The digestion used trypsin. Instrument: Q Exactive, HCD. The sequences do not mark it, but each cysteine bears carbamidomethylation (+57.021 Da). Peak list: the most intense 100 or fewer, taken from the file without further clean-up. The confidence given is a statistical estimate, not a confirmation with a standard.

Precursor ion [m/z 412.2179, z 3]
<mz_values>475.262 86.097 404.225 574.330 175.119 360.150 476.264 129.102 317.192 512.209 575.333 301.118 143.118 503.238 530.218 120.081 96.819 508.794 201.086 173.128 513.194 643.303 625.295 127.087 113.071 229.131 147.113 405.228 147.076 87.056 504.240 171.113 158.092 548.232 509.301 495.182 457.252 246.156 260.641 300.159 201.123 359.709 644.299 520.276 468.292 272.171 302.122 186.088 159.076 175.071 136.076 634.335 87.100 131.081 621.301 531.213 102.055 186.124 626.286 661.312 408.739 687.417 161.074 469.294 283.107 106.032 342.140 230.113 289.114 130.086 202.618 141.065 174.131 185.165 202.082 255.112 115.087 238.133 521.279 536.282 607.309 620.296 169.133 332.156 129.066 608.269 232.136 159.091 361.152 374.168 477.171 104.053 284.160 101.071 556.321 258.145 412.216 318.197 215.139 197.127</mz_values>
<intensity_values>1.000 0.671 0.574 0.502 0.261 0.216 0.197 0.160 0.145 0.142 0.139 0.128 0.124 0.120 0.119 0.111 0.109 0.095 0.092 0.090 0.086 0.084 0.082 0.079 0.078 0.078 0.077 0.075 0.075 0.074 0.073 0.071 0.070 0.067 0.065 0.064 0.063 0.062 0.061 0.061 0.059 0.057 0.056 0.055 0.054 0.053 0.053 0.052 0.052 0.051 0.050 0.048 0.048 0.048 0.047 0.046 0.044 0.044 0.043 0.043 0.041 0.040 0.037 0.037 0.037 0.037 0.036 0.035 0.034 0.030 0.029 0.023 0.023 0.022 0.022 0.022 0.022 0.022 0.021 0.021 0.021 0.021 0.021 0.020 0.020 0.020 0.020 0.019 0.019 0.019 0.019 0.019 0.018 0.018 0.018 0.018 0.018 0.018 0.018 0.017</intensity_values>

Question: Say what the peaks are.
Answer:
175.119 y1 +R
246.156 y2 +A
317.192 y3 +A
404.225 y4 +S
202.618 y4^2
475.262 y5 +A
238.133 y5^2
574.330 y6 +V
687.417 y7 +I
175.071 b2 +SS
289.114 b3 +N
360.150 b4 +A
548.232 b6 +ST
661.312 b7 +I
158.092 y1-17
229.131 y2-17
457.252 y5-18
556.321 y6-18
342.140 b4-18
530.218 b6-18
643.303 b7-18
147.076 a2
332.156 a4
412.216 parent^3
131.081 int(AS-28)
141.065 int(AS-18)
143.118 int(VA-28)
159.076 int(AS)
171.113 int(VA)
186.088 int(NA)
197.127 int(TI-18)
202.082 int(SN)
215.139 int(TI)
230.113 int(ASA)
258.145 int(VAS)
374.168 int(NAST)
86.097 immonium L/I
87.056 immonium N
87.100 immonium L/I M+1
318.197 y3 M+1
361.152 b4 M+1
405.228 y4 M+1
476.264 y5 M+1
575.333 y6 M+1

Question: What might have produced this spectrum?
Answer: SSNASTIVASAAR
Chance of being right: 0.99

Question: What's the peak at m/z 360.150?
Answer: Peak at m/z 360.150, assigned b4: the first 4 residues (SSNA), charge 1+.

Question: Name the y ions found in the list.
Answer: y1, y2, y3, y4, y5, y6 and y7.

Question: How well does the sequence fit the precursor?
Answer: Referenced to the computed m/z of 412.2177, the error is +0.4 ppm.

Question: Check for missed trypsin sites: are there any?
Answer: No missed cleavages.